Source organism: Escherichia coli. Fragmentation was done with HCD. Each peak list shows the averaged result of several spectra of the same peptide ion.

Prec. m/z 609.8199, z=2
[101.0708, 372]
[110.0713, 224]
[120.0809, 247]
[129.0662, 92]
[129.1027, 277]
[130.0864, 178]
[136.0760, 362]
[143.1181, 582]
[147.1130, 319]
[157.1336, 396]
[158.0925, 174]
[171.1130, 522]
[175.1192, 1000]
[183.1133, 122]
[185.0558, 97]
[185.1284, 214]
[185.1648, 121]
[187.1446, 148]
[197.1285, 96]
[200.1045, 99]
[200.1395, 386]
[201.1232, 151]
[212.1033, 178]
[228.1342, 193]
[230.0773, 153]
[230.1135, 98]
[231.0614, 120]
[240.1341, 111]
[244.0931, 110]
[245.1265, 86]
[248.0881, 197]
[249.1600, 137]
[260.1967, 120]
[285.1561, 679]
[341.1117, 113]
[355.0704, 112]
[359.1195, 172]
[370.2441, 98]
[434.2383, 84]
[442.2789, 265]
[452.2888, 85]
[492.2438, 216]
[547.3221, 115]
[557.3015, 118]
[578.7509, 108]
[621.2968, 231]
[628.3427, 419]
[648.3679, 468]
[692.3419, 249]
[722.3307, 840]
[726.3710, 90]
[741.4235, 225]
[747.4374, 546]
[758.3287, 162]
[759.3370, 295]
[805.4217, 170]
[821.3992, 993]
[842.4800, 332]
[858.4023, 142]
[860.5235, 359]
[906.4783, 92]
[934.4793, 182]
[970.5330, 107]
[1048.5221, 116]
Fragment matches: 175.1192 y1; 747.4374 y7; 648.3679 y6; 101.0708 Imm-Q; 860.5235 y8; 158.0925 y1-NH3; 359.1195 b3; 231.0614 b2; 547.3221 y5; 341.1117 b3-H2O; 245.1265 y2-NH3; 434.2383 y4
Interpretation: DN(deam)QIVTLTASR (99%)
PTMs: deamidation on N2
Molecular formula: C50H87N15O20
Calculated mass: 1217.6252 Da
Intensity explained: 23%
Protein: Uncharacterized lipoprotein YajG (yajG, P0ADA5)
Taxon: Escherichia coli